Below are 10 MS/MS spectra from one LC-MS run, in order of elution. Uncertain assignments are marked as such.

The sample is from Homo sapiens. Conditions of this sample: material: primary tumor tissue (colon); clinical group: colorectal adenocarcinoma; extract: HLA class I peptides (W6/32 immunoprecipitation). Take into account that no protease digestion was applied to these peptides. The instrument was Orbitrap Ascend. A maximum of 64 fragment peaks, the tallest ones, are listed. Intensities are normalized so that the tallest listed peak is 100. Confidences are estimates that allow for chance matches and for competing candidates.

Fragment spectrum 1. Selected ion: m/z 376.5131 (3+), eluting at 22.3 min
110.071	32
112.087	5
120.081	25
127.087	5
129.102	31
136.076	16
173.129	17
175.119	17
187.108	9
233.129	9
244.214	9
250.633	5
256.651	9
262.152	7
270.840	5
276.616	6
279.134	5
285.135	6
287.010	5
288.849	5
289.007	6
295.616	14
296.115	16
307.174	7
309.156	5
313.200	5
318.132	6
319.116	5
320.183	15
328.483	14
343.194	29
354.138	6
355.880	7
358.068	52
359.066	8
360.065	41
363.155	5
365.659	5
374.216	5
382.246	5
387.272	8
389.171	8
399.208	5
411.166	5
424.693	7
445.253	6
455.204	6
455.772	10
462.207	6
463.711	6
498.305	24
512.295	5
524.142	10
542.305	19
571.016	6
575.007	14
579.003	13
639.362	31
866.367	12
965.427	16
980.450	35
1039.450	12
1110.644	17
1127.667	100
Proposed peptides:
1. LFHDDTHSR (prob. 75%)
Assignments: 110.07 [Imm-H], 120.08 [Imm-F], 175.12 [y1], 866.37 [b7], 262.15 [y2], 424.69 [b7-H2O++], 365.66 [y6++], 399.21 [y3], 112.09 [Imm-R-NH3], 250.63 [y4++]

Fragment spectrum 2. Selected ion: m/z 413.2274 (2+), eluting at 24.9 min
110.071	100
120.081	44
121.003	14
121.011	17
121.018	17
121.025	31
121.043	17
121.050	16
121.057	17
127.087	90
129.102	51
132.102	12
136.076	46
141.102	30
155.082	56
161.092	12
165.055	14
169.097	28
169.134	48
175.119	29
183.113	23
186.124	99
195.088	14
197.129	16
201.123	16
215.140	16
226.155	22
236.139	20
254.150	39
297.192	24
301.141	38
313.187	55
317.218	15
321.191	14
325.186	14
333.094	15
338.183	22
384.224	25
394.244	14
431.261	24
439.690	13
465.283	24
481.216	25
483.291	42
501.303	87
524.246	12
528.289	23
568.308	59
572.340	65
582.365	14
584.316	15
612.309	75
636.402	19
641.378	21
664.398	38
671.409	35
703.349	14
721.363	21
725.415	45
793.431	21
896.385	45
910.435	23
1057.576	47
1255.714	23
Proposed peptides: not identified

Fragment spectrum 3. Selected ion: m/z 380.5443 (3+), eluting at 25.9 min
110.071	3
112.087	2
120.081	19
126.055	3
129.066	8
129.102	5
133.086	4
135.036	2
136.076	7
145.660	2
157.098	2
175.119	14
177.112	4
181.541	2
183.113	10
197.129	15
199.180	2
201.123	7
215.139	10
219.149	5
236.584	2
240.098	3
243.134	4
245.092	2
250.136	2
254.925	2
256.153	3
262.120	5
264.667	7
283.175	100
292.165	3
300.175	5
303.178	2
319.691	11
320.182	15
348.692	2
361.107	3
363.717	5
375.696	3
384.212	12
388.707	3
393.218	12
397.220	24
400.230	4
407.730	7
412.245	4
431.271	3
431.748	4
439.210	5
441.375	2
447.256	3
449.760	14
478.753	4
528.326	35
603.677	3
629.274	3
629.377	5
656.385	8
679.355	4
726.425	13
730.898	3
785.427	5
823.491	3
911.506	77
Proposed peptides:
1. VDQAPTPKAGR (prob. 98%)
Molecular formula: C48H82N16O16
Calculated monoisotopic mass: 1138.6095 Da
Intensity explained: 16%
Bonds covered: 6 of 10
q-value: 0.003
Species: Homo sapiens
Assignments: 528.33 [y5], 175.12 [y1], 726.43 [y7], 264.67 [y5++], 363.72 [y7++], 629.38 [y6], 256.15 [y5-NH3++], 431.27 [y4], 303.18 [y3], 112.09 [Imm-R-NH3]

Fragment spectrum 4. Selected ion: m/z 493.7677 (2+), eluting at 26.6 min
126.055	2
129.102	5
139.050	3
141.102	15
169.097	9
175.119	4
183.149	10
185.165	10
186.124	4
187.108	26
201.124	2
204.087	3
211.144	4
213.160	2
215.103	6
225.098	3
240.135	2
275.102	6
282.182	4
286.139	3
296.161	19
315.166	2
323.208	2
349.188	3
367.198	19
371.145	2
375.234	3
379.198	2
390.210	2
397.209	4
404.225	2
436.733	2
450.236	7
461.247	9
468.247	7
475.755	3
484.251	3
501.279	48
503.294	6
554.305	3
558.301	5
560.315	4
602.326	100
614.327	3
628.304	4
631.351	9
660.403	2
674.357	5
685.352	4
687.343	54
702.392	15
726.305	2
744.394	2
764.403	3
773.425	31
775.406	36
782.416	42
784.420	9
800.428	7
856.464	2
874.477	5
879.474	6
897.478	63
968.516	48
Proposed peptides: not identified
Some peaks fit a peptide that may have been co-isolated: DVAAQQSLR (2+, m/z 494.27): 175.12 [y1], 215.10 [b2], 286.14 [b3], 375.23 [y3], 503.29 [y4], 631.35 [y5], 702.39 [y6], 773.43 [y7]

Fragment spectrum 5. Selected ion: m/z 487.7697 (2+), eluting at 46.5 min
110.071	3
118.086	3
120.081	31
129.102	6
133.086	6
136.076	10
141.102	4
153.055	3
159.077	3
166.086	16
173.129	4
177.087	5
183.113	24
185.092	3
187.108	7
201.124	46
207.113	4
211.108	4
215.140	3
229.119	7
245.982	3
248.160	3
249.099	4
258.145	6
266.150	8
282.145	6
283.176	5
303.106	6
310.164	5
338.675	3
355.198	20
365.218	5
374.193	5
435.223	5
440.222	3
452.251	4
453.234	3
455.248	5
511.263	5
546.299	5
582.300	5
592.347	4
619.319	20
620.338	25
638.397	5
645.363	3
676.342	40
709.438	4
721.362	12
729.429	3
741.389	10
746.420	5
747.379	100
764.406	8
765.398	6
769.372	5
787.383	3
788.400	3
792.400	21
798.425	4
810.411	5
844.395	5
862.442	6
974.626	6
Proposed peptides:
1. VTGPPAPPAPA (prob. 90%)
Molecular formula: C45H71N11O13
Calculated monoisotopic mass: 973.5233 Da
Intensity explained: 24%
Bonds covered: 6 of 10
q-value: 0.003
Species: Homo sapiens
Assignments: 201.12 [b2], 620.34 [b7], 183.11 [b2-H2O], 355.20 [b4], 266.15 [int(PPA)], 187.11 [y2], 258.15 [b3], 592.35 [a7], 173.13 [a2], 452.25 [b5]

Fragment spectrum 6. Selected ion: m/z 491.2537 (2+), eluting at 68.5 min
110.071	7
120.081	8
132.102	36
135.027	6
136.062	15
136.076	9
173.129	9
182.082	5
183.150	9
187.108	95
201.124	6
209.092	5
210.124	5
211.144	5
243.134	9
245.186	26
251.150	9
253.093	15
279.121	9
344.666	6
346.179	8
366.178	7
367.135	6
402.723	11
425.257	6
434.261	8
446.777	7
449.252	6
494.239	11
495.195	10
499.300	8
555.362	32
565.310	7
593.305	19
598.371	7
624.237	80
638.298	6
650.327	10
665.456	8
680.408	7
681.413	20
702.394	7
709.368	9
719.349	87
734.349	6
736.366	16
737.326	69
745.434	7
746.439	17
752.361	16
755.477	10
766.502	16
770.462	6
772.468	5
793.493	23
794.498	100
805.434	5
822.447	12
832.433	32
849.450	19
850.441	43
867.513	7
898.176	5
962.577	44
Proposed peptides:
1. DHNQEILL (prob. 95%)
Molecular formula: C42H68N12O15
Calculated monoisotopic mass: 980.4927 Da
Intensity explained: 24%
Bonds covered: 6 of 7
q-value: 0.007
Species: Homo sapiens
Assignments: 624.24 [b5], 737.33 [b6], 132.10 [y1], 245.19 [y2], 849.45 [y7-NH3], 253.09 [b2], 495.20 [b4], 110.07 [Imm-H], 367.14 [b3]

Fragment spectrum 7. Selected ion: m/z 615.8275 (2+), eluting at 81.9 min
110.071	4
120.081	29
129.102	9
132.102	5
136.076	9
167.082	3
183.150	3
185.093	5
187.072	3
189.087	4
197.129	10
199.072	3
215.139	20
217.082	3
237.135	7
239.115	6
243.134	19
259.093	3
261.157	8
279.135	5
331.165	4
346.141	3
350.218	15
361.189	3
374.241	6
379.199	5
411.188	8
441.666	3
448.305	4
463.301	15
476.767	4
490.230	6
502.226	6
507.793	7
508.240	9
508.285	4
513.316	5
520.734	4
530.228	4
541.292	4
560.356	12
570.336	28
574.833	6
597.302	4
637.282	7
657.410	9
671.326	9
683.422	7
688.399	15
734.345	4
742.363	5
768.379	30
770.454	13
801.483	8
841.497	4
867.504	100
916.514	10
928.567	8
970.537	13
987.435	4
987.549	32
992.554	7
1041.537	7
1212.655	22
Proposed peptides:
1. ESFPSIGPQRL (prob. 99%)
Molecular formula: C55H87N15O17
Calculated monoisotopic mass: 1229.6404 Da
Intensity explained: 33%
Bonds covered: 7 of 10
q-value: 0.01
Species: Homo sapiens
Assignments: 867.50 [y8], 120.08 [Imm-F], 570.34 [y5], 770.45 [y7], 507.79 [y9++], 683.42 [y6], 132.10 [y1], 513.32 [y4], 189.09 [a2], 530.23 [b5-H2O], 346.14 [b3-H2O], 217.08 [b2], 199.07 [b2-H2O]
Another precursor seems to contribute: VHLLPPPSEEL (2+, m/z 615.84): 237.14 [b2], 350.22 [b3], 463.30 [b4], 560.36 [b5], 657.41 [b6], 671.33 [y6], 768.38 [y7], 841.50 [b8], 970.54 [b9]

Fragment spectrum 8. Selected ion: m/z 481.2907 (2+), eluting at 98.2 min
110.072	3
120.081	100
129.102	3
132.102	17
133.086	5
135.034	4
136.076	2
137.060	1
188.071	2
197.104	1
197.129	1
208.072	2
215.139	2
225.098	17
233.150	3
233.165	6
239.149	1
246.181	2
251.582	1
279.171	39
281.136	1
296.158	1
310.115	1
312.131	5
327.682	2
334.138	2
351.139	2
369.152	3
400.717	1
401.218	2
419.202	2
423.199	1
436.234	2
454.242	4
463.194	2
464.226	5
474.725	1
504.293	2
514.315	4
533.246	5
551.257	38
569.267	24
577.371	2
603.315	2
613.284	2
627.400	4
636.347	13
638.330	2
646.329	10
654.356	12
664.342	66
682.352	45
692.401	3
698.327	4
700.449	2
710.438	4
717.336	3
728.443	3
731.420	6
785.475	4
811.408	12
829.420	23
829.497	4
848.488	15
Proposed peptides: no peptide assigned

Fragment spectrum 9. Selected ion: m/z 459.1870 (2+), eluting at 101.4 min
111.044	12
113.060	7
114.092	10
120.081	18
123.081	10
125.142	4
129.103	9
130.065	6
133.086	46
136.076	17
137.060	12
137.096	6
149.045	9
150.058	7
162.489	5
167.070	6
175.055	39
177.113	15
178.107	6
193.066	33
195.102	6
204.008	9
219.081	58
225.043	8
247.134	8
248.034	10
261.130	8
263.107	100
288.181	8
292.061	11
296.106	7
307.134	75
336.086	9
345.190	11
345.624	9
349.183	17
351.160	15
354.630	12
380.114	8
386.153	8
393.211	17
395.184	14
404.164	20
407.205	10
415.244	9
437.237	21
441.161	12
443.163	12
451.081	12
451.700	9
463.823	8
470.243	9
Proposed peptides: unassigned

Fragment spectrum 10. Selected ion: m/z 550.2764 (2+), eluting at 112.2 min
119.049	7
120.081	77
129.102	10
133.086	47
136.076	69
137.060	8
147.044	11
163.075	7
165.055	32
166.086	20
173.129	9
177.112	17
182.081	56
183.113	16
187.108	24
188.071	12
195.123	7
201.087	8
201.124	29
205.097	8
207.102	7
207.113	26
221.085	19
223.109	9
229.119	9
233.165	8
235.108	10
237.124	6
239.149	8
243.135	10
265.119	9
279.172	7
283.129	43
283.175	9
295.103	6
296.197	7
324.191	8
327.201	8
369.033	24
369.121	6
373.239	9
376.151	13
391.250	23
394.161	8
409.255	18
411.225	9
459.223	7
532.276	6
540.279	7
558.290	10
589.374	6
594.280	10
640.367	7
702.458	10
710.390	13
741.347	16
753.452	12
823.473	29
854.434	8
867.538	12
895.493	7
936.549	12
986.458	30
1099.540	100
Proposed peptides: no confident match